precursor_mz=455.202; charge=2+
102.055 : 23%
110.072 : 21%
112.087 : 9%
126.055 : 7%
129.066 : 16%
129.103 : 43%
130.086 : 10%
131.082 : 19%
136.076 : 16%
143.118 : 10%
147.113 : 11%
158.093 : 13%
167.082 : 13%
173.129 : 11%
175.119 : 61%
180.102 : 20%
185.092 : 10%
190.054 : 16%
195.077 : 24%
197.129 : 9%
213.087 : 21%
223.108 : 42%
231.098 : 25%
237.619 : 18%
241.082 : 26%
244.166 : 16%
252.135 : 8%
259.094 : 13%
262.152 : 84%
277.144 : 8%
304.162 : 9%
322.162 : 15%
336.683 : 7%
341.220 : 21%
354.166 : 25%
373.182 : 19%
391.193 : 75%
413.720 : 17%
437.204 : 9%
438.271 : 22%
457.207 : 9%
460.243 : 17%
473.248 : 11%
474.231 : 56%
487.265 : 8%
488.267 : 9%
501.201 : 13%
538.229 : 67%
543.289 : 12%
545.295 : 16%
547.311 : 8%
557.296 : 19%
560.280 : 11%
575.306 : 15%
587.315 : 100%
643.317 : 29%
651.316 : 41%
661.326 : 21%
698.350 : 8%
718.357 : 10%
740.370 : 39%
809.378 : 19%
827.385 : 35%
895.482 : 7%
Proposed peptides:
1) EELM[Oxidation]ESR (0.99)
Modifications: oxidation on M4
Elemental formula: C35H60N10O16S
Calculated mass: 908.3909 Da
Matched intensity: 46%
Protein match: Lamin-B1 (LMNB1, P20700)
Observed mass: 908.389 Da
Fragment matches: 587.315 y5-CH4SO, 262.152 y2, 391.193 y3, 538.229 y4, 175.119 y1, 474.231 y4-CH4SO, 651.316 y5, 241.082 b2-H2O, 231.098 a2, 354.166 b3-H2O, 102.055 a1, 373.182 y3-H2O, 158.093 y1-NH3, 259.094 b2, 501.201 b4-H2O, 112.087 immonium R-NH3

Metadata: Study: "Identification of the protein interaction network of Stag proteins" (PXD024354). Material from Homo sapiens was analysed. The sample: strain: HCT116 RAD21-mAID-mClover OsTIR1; material: chromatin-bound protein immunoprecipitate. The peptides result from digestion with trypsin. Run on Q Exactive. These are deconvoluted peaks, so an ion of higher charge, the precursor included, can appear at its 1+ m/z.